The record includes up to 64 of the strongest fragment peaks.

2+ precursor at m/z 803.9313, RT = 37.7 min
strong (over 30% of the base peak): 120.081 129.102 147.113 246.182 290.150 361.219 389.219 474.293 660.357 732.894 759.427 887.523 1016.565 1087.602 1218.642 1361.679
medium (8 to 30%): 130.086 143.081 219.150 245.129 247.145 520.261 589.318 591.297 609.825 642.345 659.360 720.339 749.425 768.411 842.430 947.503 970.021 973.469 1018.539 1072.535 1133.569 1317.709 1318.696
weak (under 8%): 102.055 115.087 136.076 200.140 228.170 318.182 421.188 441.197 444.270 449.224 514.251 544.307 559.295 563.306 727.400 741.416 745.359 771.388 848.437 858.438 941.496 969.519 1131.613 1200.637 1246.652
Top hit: AAFVMAEKVADIDVK
Confidence: near certain, 99%
Calculated mass: 1605.8436 Da; Intensity explained: 83%; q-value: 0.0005; Organism: Methanococcus maripaludis; Precursor neutral mass: 1605.848 Da
Fragment annotation:
immonium E: 102.055
a_2: 115.087
immonium F: 120.081
y_1-H2O: 129.102
y_1-NH3: 130.086
b_2: 143.081
y_1: 147.113
int. FV-CO: 219.150
y_2-H2O: 228.170
y_2: 246.182
int. FV: 247.145
b_3: 290.150
int. AFV: 318.182
b_4: 389.219
int. AFVM: 449.224
y_4: 474.293
b_5: 520.261
y_10^2: 544.307
a_6: 563.306
y_5: 589.318
b_6: 591.297
y_11^2: 609.825
y_6-H2O: 642.345
y_12^2: 659.360
y_6: 660.357
b_7: 720.339
y_13^2: 732.894
y_7-H2O: 741.416
y_7: 759.427
y_14^2: 768.411
b_8: 848.437
y_8: 887.523
b_9: 947.503
y_9: 1016.565
b_10: 1018.539
y_10: 1087.602
b_11: 1133.569
y_11-H2O: 1200.637
y_11: 1218.642
b_12: 1246.652
y_12: 1317.709
b_13: 1361.679

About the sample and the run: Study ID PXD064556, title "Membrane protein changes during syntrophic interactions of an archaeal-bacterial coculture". The study covers Nitratidesulfovibrio vulgaris str. Hildenborough and Methanococcus maripaludis S2. Experimental condition: treatment: monoculture; material: whole cells; medium: CCMA medium, anaerobic, 37 °C; time: stationary phase. The protease here was trypsin. The fragmentation method was HCD, and the measurements were made on Orbitrap Exploris 480.